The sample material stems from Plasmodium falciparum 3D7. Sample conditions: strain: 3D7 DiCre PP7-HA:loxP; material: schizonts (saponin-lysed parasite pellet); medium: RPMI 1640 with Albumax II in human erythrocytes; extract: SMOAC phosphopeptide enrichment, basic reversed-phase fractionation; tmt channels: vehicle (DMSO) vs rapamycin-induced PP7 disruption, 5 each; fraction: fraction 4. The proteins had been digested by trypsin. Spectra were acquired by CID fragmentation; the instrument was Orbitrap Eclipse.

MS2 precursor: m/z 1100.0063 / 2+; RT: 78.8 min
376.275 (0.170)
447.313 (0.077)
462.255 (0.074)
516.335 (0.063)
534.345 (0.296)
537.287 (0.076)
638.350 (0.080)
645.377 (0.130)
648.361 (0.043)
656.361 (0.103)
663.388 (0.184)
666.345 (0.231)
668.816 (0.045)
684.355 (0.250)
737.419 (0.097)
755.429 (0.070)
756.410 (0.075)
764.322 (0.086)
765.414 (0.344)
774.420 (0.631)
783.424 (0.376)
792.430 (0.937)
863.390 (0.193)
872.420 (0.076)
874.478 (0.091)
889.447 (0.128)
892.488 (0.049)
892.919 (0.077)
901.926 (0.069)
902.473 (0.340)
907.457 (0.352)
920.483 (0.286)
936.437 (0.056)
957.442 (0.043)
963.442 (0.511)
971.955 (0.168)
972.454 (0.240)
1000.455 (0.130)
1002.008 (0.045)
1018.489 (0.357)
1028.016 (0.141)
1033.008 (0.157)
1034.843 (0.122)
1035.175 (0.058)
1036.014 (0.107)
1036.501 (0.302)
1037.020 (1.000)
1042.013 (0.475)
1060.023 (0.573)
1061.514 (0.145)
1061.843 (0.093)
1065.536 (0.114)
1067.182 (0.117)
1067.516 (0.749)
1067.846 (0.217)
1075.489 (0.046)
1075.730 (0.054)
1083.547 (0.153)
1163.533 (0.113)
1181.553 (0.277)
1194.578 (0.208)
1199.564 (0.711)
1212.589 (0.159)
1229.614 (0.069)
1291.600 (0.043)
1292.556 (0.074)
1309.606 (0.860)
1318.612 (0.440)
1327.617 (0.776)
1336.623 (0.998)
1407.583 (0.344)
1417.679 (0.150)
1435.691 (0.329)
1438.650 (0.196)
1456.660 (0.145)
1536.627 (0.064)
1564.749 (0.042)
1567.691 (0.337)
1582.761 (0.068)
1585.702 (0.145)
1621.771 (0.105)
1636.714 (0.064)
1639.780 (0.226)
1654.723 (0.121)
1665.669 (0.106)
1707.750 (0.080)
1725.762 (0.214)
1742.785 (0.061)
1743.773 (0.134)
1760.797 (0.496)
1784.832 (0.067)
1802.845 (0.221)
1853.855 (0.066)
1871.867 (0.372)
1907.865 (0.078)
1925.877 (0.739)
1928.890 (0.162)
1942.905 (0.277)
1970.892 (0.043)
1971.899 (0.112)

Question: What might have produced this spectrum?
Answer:
1. (+229.16)-S(+79.97)YGFVHYEDEESAK(+229.16), probability 99%

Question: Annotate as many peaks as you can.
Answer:
376.275 → y1
447.313 → y2
462.255 → b2-H3PO4
516.335 → y3-H2O
534.345 → y3
645.377 → y4-H2O
663.388 → y4
666.345 → b4-H3PO4
668.816 → y9^2
764.322 → b4
765.414 → b5-H3PO4
774.420 → y5-H2O
792.430 → y5
863.390 → b5
889.447 → y6-H2O
892.919 → y13-H2O^2
901.926 → y13^2
902.473 → b6-H3PO4
907.457 → y6
972.454 → a6
1000.455 → b6
1018.489 → y7-H2O
1036.501 → y7
1065.536 → b7-H3PO4
1181.553 → y8-H2O
1194.578 → b8-H3PO4
1199.564 → y8
1292.556 → b8
1309.606 → b9-H3PO4
1318.612 → y9-H2O
1336.623 → y9
1407.583 → b9
1417.679 → y10-H2O
1435.691 → y10
1438.650 → b10-H3PO4
1536.627 → b10
1564.749 → y11-H2O
1567.691 → b11-H3PO4
1582.761 → y11
1621.771 → y12-H2O
1639.780 → y12
1654.723 → b12-H3PO4
1665.669 → b11
1725.762 → b13-H3PO4
1784.832 → y13-H2O
1802.845 → y13

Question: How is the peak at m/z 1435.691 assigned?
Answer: Peak at m/z 1435.691, assigned y10: the last 10 residues (VHYEDEESAK), charge 1+.

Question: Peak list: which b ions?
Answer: b4, b5, b6, b8, b9, b10 and b11.